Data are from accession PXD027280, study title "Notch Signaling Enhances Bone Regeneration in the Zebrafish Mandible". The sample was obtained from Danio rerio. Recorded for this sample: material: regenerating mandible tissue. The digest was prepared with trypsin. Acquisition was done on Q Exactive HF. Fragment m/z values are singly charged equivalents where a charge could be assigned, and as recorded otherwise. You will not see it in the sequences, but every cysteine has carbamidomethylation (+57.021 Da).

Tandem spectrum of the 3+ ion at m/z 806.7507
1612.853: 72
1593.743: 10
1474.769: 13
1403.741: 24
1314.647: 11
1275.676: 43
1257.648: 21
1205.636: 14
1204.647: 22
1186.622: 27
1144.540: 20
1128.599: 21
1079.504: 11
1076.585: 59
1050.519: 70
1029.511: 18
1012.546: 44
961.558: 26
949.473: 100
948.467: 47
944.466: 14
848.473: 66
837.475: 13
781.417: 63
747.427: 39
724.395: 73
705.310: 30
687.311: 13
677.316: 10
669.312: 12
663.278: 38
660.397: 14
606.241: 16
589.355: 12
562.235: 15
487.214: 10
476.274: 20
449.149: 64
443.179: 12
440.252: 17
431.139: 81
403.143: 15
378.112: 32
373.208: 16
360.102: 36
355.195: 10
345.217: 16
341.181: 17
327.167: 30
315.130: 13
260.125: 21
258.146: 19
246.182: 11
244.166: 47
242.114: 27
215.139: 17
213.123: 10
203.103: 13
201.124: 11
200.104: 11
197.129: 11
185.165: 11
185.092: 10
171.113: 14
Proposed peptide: SAVSISVDNAAQAQDLTSALTEVK
Certainty: 0.99
Chemical formula: C101H172N28O40
Explained intensity: 31%
Cleavages seen: 13 of 23
Protein: Uncharacterized protein LOC566445 (si:dkey-183i3.5, A0AB13A9X0)
Protein's organism: Danio rerio
Observed mass: 2417.230 Da
Stretches of unproven order: S1-V3, S4-A10, T21-E22, V23-K24
Fragment annotation:
int TSA-H2O 242.114
y2 246.182
b3 258.146
int TSA 260.125
int AQD 315.130
b4-H2O 327.167
int LTSA 373.208
b5-H2O 440.252
y4 476.274
y5 589.355
y6 660.397
y7 747.427
y8 848.473
b10 944.466
y9 961.558
y10 1076.585
y11-H2O 1186.622
y11 1204.647
y12 1275.676
y13 1403.741
y14 1474.769